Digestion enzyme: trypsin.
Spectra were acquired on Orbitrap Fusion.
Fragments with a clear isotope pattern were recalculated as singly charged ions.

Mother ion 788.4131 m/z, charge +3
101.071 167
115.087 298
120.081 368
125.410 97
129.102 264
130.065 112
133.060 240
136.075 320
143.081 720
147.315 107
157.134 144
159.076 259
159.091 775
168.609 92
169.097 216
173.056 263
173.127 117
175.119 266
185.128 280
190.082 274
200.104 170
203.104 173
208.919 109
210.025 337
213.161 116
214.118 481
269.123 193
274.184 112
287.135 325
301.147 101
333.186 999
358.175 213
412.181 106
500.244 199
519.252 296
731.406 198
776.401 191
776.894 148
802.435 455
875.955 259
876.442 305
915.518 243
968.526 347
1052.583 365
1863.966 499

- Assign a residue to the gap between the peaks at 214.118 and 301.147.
  Observed difference: 87.029. Matching residue: serine (S). Residue mass: 87.032.

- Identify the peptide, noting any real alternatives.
  AAASQALAQGQWQHLALVADGTR 99%

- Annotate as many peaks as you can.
  175.119 y1, 333.186 y3, 519.252 y5, 731.406 y7, 802.435 y8, 915.518 y9, 1052.583 y10, 776.401 y14²⁺, 875.955 y16²⁺, 1863.966 y17, 143.081 b2, 214.118 b3, 301.147 b4, 500.244 b6, 412.181 b5-NH3, 115.087 a2, 157.134 int(AL-CO), 159.076 int(AS), 173.056 int(DG), 185.128 int(AL), 200.104 int(QA), 213.161 int(LV), 269.123 int(ASQ-H2O), 287.135 int(ASQ), 101.071 immonium Q, 159.091 immonium W